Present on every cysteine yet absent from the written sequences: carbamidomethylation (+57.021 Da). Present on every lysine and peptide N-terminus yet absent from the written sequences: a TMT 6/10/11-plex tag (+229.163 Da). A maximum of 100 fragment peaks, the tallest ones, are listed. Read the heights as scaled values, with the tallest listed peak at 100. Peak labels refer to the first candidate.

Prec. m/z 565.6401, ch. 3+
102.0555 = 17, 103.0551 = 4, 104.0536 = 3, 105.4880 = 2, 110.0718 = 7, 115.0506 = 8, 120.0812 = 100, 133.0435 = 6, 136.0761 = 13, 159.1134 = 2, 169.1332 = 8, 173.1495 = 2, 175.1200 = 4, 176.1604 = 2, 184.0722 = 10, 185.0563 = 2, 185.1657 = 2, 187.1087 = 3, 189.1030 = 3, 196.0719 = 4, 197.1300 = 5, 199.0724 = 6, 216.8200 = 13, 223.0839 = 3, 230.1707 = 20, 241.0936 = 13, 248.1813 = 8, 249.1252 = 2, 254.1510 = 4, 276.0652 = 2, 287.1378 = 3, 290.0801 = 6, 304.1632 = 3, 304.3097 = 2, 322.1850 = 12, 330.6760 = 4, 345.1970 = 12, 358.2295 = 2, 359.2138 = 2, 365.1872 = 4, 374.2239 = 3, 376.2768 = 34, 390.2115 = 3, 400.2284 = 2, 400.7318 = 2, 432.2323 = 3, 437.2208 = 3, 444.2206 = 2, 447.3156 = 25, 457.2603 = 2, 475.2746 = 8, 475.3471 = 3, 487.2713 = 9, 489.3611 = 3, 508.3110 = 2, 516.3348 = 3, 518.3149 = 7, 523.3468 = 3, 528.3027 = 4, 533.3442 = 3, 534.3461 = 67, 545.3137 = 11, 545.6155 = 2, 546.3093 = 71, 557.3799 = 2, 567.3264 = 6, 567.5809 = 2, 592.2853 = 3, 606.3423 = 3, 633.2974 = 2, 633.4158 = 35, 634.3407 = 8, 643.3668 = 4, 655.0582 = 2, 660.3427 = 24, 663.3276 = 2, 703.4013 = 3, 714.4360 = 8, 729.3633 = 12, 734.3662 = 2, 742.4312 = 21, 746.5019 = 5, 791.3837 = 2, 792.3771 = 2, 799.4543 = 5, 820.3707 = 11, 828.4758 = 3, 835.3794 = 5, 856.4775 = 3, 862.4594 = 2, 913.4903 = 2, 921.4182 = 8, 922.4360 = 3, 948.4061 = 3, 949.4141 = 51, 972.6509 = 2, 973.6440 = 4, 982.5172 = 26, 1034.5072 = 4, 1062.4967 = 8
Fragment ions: 102.0555 is immonium E | 133.0435 is immonium C(cam) | 230.1707 is intact tag | 345.1970 is b(1) | 376.2768 is y(1) | 432.2323 is b(2) | 447.3156 is y(2) | 516.3348 is y(3)-H2O | 534.3461 is y(3) | 545.3137 is b(3) | 633.4158 is y(4) | 660.3427 is b(4) | 746.5019 is y(5) | 792.3771 is a(5) | 820.3707 is b(5) | 921.4182 is a(6) | 949.4141 is b(6) | 1034.5072 is a(7) | 1062.4967 is b(7)
Assignment: N(deam)SLDCEIVSAK 99%
Calculated monoisotopic mass: 1693.8962 Da
Precursor mass error: +1.3 ppm
Bonds covered: 10 of 10
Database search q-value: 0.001
Stretches of unproven order: none

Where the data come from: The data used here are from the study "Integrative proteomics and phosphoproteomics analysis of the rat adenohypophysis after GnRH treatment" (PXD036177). Derived from Rattus norvegicus. Experimental condition: material: adenohypophysis; multiplexed conditions: negative control and GnRH (gonadorelin) treated. Peptides were generated by digestion with trypsin. Which instrument and fragmentation? Q Exactive HF and HCD.